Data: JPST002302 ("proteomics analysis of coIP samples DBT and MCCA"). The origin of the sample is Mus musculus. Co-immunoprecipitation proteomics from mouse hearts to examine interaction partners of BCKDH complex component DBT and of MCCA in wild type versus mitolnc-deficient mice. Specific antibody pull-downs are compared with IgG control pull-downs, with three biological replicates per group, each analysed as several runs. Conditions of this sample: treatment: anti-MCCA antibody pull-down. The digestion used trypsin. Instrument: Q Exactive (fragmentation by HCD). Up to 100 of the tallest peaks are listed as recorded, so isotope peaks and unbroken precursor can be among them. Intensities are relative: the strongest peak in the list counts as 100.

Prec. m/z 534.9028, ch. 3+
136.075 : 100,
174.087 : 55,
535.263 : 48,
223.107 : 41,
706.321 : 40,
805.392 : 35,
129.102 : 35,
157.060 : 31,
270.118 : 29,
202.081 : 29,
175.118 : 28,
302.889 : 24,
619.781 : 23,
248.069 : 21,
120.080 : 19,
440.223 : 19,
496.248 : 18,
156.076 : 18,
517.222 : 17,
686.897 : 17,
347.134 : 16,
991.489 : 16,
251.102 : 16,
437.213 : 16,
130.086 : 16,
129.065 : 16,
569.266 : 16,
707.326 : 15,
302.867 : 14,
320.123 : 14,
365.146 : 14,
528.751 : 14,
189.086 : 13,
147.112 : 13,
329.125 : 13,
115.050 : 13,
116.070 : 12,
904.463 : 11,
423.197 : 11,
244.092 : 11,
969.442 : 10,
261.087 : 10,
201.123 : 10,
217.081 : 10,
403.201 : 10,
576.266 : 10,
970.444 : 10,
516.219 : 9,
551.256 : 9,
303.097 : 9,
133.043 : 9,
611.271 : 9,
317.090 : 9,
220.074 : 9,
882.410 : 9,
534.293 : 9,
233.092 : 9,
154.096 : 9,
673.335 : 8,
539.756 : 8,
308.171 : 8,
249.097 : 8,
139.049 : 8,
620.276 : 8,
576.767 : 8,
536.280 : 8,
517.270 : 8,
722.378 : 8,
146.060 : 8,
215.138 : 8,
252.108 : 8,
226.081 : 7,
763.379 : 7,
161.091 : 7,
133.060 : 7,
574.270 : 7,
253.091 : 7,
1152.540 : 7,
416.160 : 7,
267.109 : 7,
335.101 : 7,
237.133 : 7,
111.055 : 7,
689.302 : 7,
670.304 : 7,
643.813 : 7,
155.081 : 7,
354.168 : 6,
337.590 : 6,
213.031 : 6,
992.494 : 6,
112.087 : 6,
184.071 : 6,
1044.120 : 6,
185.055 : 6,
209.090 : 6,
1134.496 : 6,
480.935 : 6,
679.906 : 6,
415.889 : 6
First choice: NSYSC[+57.0215]SVVHEGLHN, high
Mods: carbamidomethylation on C5
Chemical formula: C66H99N21O24S
Calculated monoisotopic mass: 1601.6893 Da
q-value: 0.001
Interpreted peaks: 115.050: y1-H2O | 133.043: imm. C(cam) | 133.060: y1 | 136.075: imm. Y | 174.087: a2 | 184.071: b2-H2O | 185.055: b2-NH3 | 202.081: b2 | 252.108: y2-H2O | 253.091: y2-NH3 | 270.118: y2 | 308.171: internal GLH | 317.090: internal SC[+57.0215]S-H2O | 335.101: internal SC[+57.0215]S | 347.134: b3-H2O | 365.146: b3 | 403.201: y7^2 | 423.197: y4-NH3 | 437.213: internal HEGL | 440.223: y4 | 496.248: y9^2 | 551.256: y5-H2O | 569.266: y5 | 576.266: y10^2 | 576.767: y10^2 isotope | 611.271: y11-NH3^2 | 619.781: y11^2 | 689.302: y6-NH3 | 706.321: y6 | 707.326: y6 isotope | 805.392: y7 | 904.463: y8 | 991.489: y9 | 992.494: y9 isotope | 1134.496: y10-NH3